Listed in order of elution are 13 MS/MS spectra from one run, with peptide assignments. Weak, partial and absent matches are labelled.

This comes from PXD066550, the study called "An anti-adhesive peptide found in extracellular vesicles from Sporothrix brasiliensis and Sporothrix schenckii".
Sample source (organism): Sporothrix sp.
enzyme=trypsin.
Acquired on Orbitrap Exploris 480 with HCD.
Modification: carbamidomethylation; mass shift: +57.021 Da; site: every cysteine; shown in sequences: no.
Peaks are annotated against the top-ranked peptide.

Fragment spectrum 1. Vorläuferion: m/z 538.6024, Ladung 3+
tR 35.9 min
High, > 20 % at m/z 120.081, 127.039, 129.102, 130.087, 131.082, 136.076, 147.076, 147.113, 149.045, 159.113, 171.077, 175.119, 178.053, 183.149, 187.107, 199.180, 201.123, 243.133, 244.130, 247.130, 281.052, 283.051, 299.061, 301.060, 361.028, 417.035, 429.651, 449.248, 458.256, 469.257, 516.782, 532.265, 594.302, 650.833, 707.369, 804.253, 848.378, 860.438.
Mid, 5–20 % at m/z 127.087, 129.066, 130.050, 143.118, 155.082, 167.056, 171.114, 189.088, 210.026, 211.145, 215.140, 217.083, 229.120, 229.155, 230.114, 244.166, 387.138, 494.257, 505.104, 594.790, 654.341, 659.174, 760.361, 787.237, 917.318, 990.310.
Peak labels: none made
Proposed peptide: not identified

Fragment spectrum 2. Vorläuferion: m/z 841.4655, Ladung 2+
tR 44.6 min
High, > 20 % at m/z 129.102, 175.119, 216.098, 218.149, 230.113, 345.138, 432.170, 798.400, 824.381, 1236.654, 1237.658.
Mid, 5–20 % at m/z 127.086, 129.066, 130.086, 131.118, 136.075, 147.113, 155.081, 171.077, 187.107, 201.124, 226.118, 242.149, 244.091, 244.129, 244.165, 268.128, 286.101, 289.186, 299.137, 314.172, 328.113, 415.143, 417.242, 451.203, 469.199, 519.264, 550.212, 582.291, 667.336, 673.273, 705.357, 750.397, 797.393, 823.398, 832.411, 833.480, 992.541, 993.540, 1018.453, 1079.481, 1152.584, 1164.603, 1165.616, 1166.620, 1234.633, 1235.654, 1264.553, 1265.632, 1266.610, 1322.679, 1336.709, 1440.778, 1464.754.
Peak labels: none made
Proposed peptide: no reliable match

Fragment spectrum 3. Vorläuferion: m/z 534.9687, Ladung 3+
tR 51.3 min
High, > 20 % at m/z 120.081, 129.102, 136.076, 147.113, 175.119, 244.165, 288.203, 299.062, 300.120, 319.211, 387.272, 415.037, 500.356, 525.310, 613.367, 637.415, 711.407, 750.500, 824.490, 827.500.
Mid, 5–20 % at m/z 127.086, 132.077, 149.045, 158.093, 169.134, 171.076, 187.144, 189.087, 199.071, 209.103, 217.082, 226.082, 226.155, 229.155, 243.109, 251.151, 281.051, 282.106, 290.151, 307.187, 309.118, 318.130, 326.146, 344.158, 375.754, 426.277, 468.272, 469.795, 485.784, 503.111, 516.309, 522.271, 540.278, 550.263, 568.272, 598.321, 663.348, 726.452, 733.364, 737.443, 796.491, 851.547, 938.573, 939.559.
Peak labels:
| m/z | ion |
|---|---|
| 175.119 | y1 +R |
| 468.272 | y4 +HGV |
| 737.443 | y7 +GVL |
| 209.103 | b2 +HA |
| 158.093 | y1-NH3 |
Proposed peptide: HAATLGGGSLGVLHGVR at M+1
Confidence: 30%
Runners-up: none of these - 70%

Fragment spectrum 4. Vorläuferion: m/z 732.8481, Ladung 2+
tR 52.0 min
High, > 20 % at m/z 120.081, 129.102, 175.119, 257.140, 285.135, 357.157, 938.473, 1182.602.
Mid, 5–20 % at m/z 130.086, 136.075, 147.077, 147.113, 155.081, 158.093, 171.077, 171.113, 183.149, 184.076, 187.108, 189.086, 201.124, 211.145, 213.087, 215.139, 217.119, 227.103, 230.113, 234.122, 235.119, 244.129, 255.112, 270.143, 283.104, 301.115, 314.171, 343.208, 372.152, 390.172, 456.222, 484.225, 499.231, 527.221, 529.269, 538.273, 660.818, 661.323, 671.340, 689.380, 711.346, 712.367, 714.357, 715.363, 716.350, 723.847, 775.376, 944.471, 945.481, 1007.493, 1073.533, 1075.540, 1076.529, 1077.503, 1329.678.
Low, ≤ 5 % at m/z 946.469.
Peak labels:
| m/z | ion |
|---|---|
| 175.119 | y1 +R |
| 712.367 | y6 |
| 938.473 | y8 +PE |
| 1075.540 | y9 +H |
| 538.273 | y9++ |
| 660.818 | y12++ +SSA |
| 527.221 | b5 |
| 158.093 | y1-NH3 |
| 529.269 | y9-H2O++ |
| 301.115 | b3-H2O |
| 372.152 | b4-H2O |
| 723.847 | prec-H2O++ |
| 120.081 | immonium F |
| 136.075 | immonium Y |
| 661.323 | y12++ M+1 |
Proposed peptide: [Carbamyl]-TSSAHPEYFAVGR
Confidence: 35%
Runners-up: none of these - 65%

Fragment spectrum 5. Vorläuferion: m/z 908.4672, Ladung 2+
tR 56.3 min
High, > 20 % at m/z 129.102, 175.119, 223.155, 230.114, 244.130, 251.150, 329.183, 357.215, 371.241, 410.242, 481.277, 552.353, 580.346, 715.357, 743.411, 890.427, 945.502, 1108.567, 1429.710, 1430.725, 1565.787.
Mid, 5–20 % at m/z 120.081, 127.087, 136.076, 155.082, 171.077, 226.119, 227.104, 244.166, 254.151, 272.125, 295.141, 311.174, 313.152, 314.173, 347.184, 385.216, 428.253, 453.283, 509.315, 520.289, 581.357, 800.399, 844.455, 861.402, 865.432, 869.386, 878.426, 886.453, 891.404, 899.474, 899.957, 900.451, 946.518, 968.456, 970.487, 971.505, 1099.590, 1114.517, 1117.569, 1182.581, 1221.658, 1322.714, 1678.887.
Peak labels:
| m/z | ion |
|---|---|
| 175.119 | y1 +R |
| 844.455 | y8 |
| 945.502 | y9 +T |
| 1108.567 | y10 +Y |
| 1221.658 | y11 +L |
| 1322.714 | y12 +T |
| 1565.787 | y14 +NE |
| 1678.887 | y15 +L |
| 251.150 | b2 +HL |
| 347.184 | b3-H2O |
| 223.155 | a2 |
| 899.474 | prec-H2O++ |
| 899.957 | prec-NH3++ |
| 272.125 | internal SPS |
| 136.076 | immonium Y |
| 900.451 | prec-NH3++ M+1 |
Proposed peptide: HLNETLYTSPSAE[Methyl]ALR
Confidence: 55%
Runners-up: none of these - 45%

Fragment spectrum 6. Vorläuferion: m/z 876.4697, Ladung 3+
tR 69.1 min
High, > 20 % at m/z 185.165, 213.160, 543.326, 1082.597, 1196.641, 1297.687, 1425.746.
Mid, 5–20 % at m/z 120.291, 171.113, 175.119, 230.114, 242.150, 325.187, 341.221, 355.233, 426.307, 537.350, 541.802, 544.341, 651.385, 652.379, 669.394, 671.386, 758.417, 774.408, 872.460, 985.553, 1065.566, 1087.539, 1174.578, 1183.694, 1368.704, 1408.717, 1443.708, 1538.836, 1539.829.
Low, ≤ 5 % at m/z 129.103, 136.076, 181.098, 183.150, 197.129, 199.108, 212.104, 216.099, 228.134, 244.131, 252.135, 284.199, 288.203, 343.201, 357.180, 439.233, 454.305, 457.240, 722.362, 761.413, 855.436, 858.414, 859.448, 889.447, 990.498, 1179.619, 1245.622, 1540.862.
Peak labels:
| m/z | ion |
|---|---|
| 175.119 | y1 +R |
| 774.408 | y8 |
| 889.447 | y9 +D |
| 990.498 | y10 +T |
| 1087.539 | y11 +P |
| 1174.578 | y12 +S |
| 1245.622 | y13 +A |
| 1443.708 | y15 +PT |
| 722.362 | y15++ |
| 171.113 | b2 +IG |
| 284.199 | b3 +I |
| 1183.694 | b11 |
| 1539.829 | b15 |
| 230.114 | y4-NH3++ |
| 761.413 | b15-H2O++ |
| 136.076 | immonium Y |
Proposed peptide: IGINYQKPVAVPTASPTDGGLASVDR at M+1
Confidence: 90%

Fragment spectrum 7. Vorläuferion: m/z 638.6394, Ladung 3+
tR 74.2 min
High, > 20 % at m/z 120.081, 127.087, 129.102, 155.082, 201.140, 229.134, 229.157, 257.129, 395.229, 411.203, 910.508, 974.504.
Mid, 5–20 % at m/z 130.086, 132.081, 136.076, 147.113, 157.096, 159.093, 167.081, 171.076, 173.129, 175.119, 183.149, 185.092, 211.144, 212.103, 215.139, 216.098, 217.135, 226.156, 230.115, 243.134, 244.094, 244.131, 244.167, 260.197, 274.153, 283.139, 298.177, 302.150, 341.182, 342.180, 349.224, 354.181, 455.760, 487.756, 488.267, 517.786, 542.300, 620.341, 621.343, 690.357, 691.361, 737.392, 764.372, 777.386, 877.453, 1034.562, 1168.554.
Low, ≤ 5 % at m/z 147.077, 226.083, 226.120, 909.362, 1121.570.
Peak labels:
| m/z | ion |
|---|---|
| 147.113 | y1 +K |
| 260.197 | y2 +I |
| 1168.554 | y10 |
| 244.094 | b2 +NE |
| 129.102 | y1-H2O |
| 130.086 | y1-NH3 |
| 229.134 | y4-NH3++ |
| 226.083 | b2-H2O |
| 216.098 | a2 |
| 120.081 | immonium F |
| 136.076 | immonium Y |
Proposed peptide: NEFQ[Deamidated]PKPFGDYDVDIK at M+1
Confidence: 35%
Runners-up: N[Deamidated]EFQPKPFGDYDVDIK at M+1 - 10%; none of these - 55%

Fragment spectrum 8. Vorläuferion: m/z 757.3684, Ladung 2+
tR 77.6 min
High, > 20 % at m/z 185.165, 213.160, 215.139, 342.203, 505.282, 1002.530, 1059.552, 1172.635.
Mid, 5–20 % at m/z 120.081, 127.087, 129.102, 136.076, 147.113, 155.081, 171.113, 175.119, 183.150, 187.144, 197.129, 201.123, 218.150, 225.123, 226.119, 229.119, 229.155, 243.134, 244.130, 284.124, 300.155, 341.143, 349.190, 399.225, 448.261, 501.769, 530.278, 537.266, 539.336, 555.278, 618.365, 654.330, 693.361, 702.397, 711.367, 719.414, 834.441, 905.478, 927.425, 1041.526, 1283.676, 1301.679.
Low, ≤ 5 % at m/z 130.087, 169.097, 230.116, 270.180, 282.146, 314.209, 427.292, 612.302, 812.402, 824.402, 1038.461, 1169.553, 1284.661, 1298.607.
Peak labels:
| m/z | ion |
|---|---|
| 175.119 | y1 +R |
| 812.402 | y6 |
| 927.425 | y7 +D |
| 1169.553 | y9 +EI |
| 1298.607 | y10 +E |
| 215.139 | b2 +TL |
| 197.129 | b2-H2O |
| 187.144 | a2 |
| 136.076 | immonium Y |
Proposed peptide: TLEEIDTMYLER at M+1
Confidence: 75%
Runners-up: none of these - 25%

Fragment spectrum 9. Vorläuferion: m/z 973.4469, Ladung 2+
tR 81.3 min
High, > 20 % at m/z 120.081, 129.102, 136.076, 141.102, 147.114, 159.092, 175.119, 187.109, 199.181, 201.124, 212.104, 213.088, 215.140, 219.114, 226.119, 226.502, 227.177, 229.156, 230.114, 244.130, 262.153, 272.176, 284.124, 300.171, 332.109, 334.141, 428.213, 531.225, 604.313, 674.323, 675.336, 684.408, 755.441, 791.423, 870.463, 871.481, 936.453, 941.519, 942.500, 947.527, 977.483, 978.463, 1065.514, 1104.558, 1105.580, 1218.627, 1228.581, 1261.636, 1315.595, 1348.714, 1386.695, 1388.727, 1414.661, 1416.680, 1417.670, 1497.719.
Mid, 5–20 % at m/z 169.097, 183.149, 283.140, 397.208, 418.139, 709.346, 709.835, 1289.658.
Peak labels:
| m/z | ion |
|---|---|
| 175.119 | y1 +R |
| 674.323 | y6 |
| 936.453 | y8 +YV |
| 1065.514 | y9 +E |
| 1228.581 | y10 +Y |
| 1315.595 | y11 +S |
| 1414.661 | y12 +V |
| 418.139 | b4 |
| 531.225 | b5 +L |
| 136.076 | immonium Y |
Proposed peptide: DGMNLVSYEYVAAQNDR at M+1
Confidence: 99%

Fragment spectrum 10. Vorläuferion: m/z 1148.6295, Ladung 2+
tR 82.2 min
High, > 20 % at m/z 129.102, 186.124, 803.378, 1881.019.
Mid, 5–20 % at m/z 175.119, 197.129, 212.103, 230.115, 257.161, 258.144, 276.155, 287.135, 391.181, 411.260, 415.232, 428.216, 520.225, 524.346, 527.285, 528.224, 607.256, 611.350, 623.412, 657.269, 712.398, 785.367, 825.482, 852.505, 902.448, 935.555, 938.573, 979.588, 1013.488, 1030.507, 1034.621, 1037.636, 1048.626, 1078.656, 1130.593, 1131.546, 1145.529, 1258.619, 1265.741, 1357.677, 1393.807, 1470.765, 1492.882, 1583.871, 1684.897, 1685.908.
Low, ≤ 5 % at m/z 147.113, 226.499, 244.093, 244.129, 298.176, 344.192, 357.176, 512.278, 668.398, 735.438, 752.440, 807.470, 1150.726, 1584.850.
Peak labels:
| m/z | ion |
|---|---|
| 147.113 | y1 +K |
| 276.155 | y2 +E |
| 391.181 | y3 +D |
| 520.225 | y4 +E |
| 607.256 | y5 +S |
| 803.378 | y7 +PV |
| 902.448 | y8 +V |
| 1030.507 | y9 +Q |
| 1145.529 | y10 +D |
| 1258.619 | y11 +L |
| 1357.677 | y12 +V |
| 1470.765 | y13 +L |
| 1583.871 | y14 +L |
| 1684.897 | y15 +T |
| 1881.019 | y17 +PV |
| 230.115 | b3 +ASA |
| 287.135 | b4 +G |
| 415.232 | b5 +K |
| 512.278 | b6 +P |
| 611.350 | b7 +V |
| 712.398 | b8 +T |
| 825.482 | b9 +L |
| 938.573 | b10 +L |
| 1037.636 | b11 +V |
| 1150.726 | b12 +L |
| 1265.741 | b13 +D |
| 1393.807 | b14 +Q |
| 1492.882 | b15 +V |
| 129.102 | y1-H2O |
| 258.144 | y2-H2O |
| 785.367 | y7-H2O |
| 1013.488 | y9-NH3 |
| 212.103 | b3-H2O |
| 807.470 | b9-H2O |
| 186.124 | internal GK |
| 197.129 | internal PV |
| 244.093 | internal DQ |
| 257.161 | internal AGK |
| 298.176 | internal PVT |
| 344.192 | internal SAGK |
| 357.176 | internal LDQ |
| 411.260 | internal PVTL |
| 524.346 | internal PVTLL |
| 623.412 | internal PVTLLV |
| 657.269 | internal PVSEDE |
| 1685.908 | y15 M+1 |
Proposed peptide: ASAGKPVTLLVLDQVPVSEDEK at M+1
Confidence: 99%

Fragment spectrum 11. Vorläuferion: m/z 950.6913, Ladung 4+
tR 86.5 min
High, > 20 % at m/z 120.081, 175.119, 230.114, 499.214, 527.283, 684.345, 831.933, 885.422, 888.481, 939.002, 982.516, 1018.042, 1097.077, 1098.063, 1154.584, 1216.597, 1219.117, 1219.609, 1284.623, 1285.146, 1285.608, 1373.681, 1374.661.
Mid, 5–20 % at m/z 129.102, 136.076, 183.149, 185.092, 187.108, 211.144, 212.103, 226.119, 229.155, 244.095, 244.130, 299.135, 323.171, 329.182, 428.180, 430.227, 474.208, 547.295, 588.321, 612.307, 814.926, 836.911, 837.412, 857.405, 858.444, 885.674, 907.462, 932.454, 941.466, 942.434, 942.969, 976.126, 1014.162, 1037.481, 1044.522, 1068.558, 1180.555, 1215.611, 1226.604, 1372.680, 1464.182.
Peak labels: none made
Proposed peptide: no peptide assigned

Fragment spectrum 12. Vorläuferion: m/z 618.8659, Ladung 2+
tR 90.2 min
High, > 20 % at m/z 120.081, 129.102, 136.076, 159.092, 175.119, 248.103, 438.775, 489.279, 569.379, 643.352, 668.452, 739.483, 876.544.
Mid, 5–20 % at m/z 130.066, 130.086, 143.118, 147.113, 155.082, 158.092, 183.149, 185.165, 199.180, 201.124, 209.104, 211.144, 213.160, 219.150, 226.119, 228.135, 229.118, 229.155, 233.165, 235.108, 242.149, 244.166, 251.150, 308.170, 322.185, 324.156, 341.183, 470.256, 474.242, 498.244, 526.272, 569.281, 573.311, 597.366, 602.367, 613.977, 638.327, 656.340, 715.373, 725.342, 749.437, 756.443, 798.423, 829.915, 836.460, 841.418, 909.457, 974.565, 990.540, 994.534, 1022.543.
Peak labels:
| m/z | ion |
|---|---|
| 175.119 | y1 +R |
| 569.379 | y5 |
| 668.452 | y6 +V |
| 739.483 | y7 +A |
| 876.544 | y8 +H |
| 438.775 | y8++ |
| 248.103 | b2 +[Carbamyl]-GF |
| 498.244 | b4 +LH |
| 569.281 | b5 +A |
| 158.092 | y1-NH3 |
| 183.149 | internal PI-CO |
| 209.104 | internal HA |
| 211.144 | internal PI |
| 251.150 | internal LH |
| 308.170 | internal HAV |
| 322.185 | internal LHA |
| 120.081 | immonium F |
Proposed peptide: [Carbamyl]-GFLHAVPIIAR
Confidence: 85%
Runners-up: none of these - 15%

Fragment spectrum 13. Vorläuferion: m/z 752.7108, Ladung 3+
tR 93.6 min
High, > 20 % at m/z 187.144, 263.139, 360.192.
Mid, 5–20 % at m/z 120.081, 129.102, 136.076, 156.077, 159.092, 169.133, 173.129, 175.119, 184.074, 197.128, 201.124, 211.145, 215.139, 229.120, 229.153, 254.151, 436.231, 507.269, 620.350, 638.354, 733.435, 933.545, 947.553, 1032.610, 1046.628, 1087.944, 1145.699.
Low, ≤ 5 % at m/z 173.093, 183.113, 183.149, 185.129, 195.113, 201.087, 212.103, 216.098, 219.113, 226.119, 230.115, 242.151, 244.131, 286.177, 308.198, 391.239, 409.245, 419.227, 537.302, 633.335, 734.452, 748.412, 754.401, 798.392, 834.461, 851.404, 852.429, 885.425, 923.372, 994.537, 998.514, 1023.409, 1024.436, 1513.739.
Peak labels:
| m/z | ion |
|---|---|
| 156.077 | y1 +H |
| 798.392 | y7 |
| 885.425 | y8 +S |
| 998.514 | y9 +L |
| 1513.739 | y14 |
| 215.139 | b2 +TL |
| 286.177 | b3 +A |
| 197.128 | b2-H2O |
| 187.144 | a2 |
| 136.076 | immonium Y |
Proposed peptide: TLAESAGLDATEVLSHLYASAH
Confidence: 90%